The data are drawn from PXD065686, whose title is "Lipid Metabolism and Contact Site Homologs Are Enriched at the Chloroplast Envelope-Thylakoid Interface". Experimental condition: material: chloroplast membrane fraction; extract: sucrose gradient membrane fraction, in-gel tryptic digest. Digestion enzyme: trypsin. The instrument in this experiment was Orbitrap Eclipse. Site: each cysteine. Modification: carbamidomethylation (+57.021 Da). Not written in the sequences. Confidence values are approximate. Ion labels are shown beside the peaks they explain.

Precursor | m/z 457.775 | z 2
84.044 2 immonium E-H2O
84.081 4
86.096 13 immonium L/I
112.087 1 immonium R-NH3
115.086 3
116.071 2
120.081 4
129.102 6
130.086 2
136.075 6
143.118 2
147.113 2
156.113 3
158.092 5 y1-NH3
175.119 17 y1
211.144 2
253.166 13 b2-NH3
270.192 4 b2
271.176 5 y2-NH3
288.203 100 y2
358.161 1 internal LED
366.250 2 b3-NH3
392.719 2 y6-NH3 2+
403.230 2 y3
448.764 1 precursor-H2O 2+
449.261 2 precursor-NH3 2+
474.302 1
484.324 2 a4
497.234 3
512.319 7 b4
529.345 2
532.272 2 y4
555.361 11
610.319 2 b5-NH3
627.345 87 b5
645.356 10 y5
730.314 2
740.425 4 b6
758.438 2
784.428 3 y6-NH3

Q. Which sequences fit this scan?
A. LRLEDLR
Estimated probability: 99%

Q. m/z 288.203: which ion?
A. The peak at m/z 288.203 is the ion y2, which here means the last 2 residues (LR), charge 1+.

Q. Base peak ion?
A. The ion y2 gives the peak at m/z 288.203; it corresponds to the last 2 residues (LR), charge 1+.

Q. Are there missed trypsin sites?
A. 1, on the C-terminal side of R2.

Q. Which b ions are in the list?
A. b2, b4, b5 and b6.